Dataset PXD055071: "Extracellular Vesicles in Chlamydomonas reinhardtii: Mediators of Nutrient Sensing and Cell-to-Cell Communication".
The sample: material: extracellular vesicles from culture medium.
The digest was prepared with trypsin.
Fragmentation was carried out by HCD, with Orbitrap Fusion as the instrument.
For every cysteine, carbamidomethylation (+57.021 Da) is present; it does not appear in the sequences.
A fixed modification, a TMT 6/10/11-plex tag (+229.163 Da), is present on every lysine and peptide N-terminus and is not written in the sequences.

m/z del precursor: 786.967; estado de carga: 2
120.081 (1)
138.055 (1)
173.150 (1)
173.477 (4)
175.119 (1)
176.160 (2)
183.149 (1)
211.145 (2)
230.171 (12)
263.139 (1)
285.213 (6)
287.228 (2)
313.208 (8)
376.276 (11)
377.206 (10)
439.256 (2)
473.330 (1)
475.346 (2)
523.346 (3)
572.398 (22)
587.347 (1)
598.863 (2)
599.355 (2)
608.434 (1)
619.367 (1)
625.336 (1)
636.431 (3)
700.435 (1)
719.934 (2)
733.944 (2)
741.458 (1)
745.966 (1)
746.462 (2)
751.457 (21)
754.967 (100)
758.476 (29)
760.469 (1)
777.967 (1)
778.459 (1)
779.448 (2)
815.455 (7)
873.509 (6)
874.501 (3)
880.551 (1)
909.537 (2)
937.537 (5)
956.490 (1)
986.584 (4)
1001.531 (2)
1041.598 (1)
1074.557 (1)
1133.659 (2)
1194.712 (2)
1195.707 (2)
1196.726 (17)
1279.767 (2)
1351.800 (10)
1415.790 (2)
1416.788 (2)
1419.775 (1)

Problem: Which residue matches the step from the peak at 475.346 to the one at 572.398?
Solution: Subtraction gives 97.052, which matches the residue mass of proline (P) (97.053).

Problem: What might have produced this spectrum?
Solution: M(ox)PLLDWPVK, probability 99%

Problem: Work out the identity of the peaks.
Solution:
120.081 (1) ?
138.055 (1) ?
173.150 (1) ?
173.477 (4) ?
175.119 (1) ?
176.160 (2) ?
183.149 (1) ?
211.145 (2) ?
230.171 (12) cleaved tag
263.139 (1) ?
285.213 (6) ?
287.228 (2) ?
313.208 (8) ?
376.276 (11) y1
377.206 (10) b1
439.256 (2) int PLLD
473.330 (1) ?
475.346 (2) y2
523.346 (3) b3-CH4SO
572.398 (22) y3
587.347 (1) b3
598.863 (2) y8(2+)
599.355 (2) ?
608.434 (1) ?
619.367 (1) ?
625.336 (1) int PLLDW
636.431 (3) b4-CH4SO
700.435 (1) b4
719.934 (2) ?
733.944 (2) ?
741.458 (1) y4-NH3
745.966 (1) ?
746.462 (2) ?
751.457 (21) b5-CH4SO
754.967 (100) precursor-CH4SO(2+)
758.476 (29) y4
760.469 (1) ?
777.967 (1) precursor-H2O(2+)
778.459 (1) precursor-NH3(2+)
779.448 (2) ?
815.455 (7) b5
873.509 (6) y5
874.501 (3) ?
880.551 (1) ?
909.537 (2) ?
937.537 (5) b6-CH4SO
956.490 (1) ?
986.584 (4) y6
1001.531 (2) b6
1041.598 (1) ?
1074.557 (1) ?
1133.659 (2) b8-CH4SO
1194.712 (2) ?
1195.707 (2) ?
1196.726 (17) y8
1279.767 (2) ?
1351.800 (10) ?
1415.790 (2) ?
1416.788 (2) ?
1419.775 (1) ?

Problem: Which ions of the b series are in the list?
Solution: b1, b3, b4, b5 and b6.

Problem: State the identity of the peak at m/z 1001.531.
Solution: The ion b6 gives the peak at m/z 1001.531; it corresponds to the first 6 residues (MPLLDW), charge 1+.